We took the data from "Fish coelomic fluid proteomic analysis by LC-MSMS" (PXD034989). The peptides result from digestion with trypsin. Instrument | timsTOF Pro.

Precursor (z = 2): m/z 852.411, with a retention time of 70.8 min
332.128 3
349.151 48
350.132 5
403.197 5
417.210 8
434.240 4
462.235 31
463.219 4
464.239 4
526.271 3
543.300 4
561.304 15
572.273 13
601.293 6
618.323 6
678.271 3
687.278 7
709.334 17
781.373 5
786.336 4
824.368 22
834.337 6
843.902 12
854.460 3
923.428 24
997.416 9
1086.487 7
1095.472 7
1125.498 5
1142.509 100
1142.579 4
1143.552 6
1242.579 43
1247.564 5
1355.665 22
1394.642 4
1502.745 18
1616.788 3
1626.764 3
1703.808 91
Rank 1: SNFLVGYVDHDFYK (99%)
Modifications: none | Elemental formula: C81H110N18O23 | Share of listed intensity explained: 69% | Backbone bonds with an ion: 12 of 13 | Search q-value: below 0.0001 | Protein match: Apolipoprotein M (LOC116050960, A0A8D0ASB1)
Peaks accounted for: 332.128 -> b3-NH3+ | 349.151 -> b3+ | 434.240 -> a4+ | 462.235 -> b4+ | 543.300 -> b5-H2O+ | 561.304 -> b5+ | 572.273 -> y4+ | 601.293 -> b6-NH3+ | 618.323 -> b6+ | 709.334 -> y5+ | 824.368 -> y6+ | 843.902 -> precursor-NH3++ | 923.428 -> y7+ | 1086.487 -> y8+ | 1125.498 -> y9-H2O+ | 1242.579 -> y10+ | 1247.564 -> b11+ | 1355.665 -> y11+ | 1394.642 -> b12+ | 1502.745 -> y12+ | 1616.788 -> y13+ | 1703.808 -> precursor+